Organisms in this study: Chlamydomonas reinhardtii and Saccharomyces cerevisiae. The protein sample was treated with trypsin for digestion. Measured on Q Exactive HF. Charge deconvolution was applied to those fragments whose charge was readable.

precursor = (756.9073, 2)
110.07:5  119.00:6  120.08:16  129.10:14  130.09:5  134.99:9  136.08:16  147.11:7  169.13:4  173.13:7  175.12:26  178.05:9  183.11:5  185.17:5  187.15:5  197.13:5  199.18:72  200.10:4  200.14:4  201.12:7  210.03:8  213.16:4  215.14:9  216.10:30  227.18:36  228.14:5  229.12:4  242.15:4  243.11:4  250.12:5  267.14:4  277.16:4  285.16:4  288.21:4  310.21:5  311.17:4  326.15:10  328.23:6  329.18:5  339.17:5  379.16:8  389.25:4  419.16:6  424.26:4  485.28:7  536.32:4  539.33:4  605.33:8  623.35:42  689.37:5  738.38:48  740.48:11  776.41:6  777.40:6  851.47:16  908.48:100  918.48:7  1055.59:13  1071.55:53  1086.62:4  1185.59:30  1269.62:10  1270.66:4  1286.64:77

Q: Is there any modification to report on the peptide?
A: None.

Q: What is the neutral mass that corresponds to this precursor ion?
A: A neutral mass of 1511.800 Da follows from (m/z − 1.00728) × 2.

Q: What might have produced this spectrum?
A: IITNYGIDSFTLR
Estimated confidence: near certain, 99%
Competing matches: nothing close

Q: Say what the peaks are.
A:
m/z 175.12: y1
m/z 288.21: y2
m/z 389.25: y3
m/z 536.32: y4
m/z 623.35: y5
m/z 738.38: y6
m/z 851.47: y7
m/z 908.48: y8
m/z 1071.55: y9
m/z 1185.59: y10
m/z 1286.64: y11
m/z 227.18: b2
m/z 328.23: b3
m/z 605.33: b5
m/z 1269.62: y11-17
m/z 310.21: b3-18
m/z 424.26: b4-18
m/z 199.18: a2
m/z 187.15: IT-28 internal
m/z 197.13: IT-18 internal
m/z 201.12: ID-28 internal
m/z 215.14: IT internal
m/z 216.10: TN internal
m/z 229.12: ID internal
m/z 311.17: ITN-18 internal
m/z 329.18: ITN internal
m/z 379.16: TNY internal
m/z 120.08: immonium F
m/z 136.08: immonium Y

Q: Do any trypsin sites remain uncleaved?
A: No missed sites.

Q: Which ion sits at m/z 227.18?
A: Peak m/z 227.18 -> b2: the first 2 residues (II), charge 1+.